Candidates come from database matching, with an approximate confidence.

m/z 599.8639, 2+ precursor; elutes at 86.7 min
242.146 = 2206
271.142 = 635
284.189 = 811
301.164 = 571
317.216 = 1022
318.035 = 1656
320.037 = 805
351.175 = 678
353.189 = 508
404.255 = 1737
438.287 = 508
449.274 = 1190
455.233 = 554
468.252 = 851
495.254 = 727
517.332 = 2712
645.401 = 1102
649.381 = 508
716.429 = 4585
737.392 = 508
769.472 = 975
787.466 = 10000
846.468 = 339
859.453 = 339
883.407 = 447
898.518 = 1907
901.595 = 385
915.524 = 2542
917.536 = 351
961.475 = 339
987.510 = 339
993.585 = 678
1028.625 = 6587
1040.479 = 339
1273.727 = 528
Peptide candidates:
#1 AVLQAAQLSGLK (99%)
Modifications: none | Elemental formula: C53H95N15O16 | Precursor mass error: +4.3 ppm | Bond coverage: 8 of 11 | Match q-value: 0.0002 | Observed mass: 1197.713 Da | Stretches of unproven order: A1-V2, G10-K12
What each peak is:
y3	317.22
y4	404.26
y5	517.33
y6	645.40
y7	716.43
y8	787.47
y9	915.52
y10	1028.63
int QAA	271.14

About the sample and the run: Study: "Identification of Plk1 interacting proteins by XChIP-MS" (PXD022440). In terms of species, the sample is from Xenopus laevis. Protease for the digest: trypsin. The mass spectrometer was TripleTOF 4600.